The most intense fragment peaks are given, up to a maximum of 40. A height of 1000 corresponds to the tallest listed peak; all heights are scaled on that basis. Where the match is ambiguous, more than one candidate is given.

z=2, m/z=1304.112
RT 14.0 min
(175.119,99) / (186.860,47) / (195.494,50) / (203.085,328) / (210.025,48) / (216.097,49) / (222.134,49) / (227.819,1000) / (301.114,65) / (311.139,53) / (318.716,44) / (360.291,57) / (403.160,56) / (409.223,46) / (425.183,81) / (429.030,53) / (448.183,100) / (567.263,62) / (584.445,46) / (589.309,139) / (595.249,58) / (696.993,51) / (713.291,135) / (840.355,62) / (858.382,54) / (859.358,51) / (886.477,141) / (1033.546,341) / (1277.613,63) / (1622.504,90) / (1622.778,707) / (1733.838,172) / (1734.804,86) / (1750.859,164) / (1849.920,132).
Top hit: FGENFYVQPTFEDFPTVWVER
Posterior probability: 99%
Calculated mass: 2606.2118 Da | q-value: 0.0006
Annotation:
175.119	y1
301.114	int. GEN
311.139	int. FY
425.183	int. NFY
448.183	b4
589.309	y4
595.249	b5
840.355	b7-NH3
886.477	y7
1033.546	y8
1277.613	y10
1622.778	y13
1750.859	y14
1849.920	y15

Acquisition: The protein sample was treated with trypsin for digestion. Acquisition was done on Orbitrap Exploris 240.